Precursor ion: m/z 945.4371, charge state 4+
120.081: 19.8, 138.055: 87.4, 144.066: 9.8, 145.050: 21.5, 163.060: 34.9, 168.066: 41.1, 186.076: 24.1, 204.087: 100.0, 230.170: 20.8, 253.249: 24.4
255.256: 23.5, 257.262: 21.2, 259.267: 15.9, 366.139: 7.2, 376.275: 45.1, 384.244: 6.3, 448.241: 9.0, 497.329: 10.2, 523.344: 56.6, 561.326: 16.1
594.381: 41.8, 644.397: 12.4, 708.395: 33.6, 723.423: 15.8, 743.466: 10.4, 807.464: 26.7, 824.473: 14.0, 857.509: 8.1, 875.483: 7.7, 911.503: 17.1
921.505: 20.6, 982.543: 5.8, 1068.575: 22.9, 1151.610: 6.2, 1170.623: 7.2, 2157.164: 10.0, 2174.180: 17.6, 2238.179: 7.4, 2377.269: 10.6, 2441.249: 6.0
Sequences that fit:
#1 [TMT6plex]-AM[Oxidation]LFVN[Glycan:HexNAc2Hex7]FTSASTEAFK[TMT6plex]	highly likely
Mods: a TMT 6/10/11-plex tag on the N-terminus, oxidation on M2, an N-glycan of composition HexNAc2Hex7 on N6 and a TMT 6/10/11-plex tag on K16 | Molecular formula: C155[13C]8H258N22[15N]2O74S | Calculated mass: 3777.7093 Da | Error: +2.6 ppm | Bonds covered: 13 of 15 | Organism: Pisum sativum
Fragment ions: F immonium at 120.081; ox HexNAc fragment at 138.055; ox HexNAc fragment at 144.066; ox HexNAc-2H2O at 168.066; ox HexNAc-H2O at 186.076; ox HexNAc at 204.087; tag ion at 230.170; ox HexHexNAc at 366.139; y1 at 376.275; b2-CH4SO at 384.244; b2 at 448.241; b3-CH4SO at 497.329; y2 at 523.344; b3 at 561.326; y3 at 594.381; b4-CH4SO at 644.397; b4 at 708.395; y4 at 723.423; b5-CH4SO at 743.466; b5 at 807.464; y5 at 824.473; b6-CH4SO at 857.509; y6 at 911.503; b6 at 921.505; y7 at 982.543; b7 at 1068.575; b8-H2O at 1151.610; y9 at 1170.623; Y0 at 2238.179; Y1 at 2441.249

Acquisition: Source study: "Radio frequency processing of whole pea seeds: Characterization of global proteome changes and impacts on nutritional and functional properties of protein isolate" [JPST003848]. The biological source of the sample is Lathyrus oleraceus subsp. oleraceus. The sample: material: seed protein isolate. The enzyme used for digestion was trypsin. MS used: Q Exactive.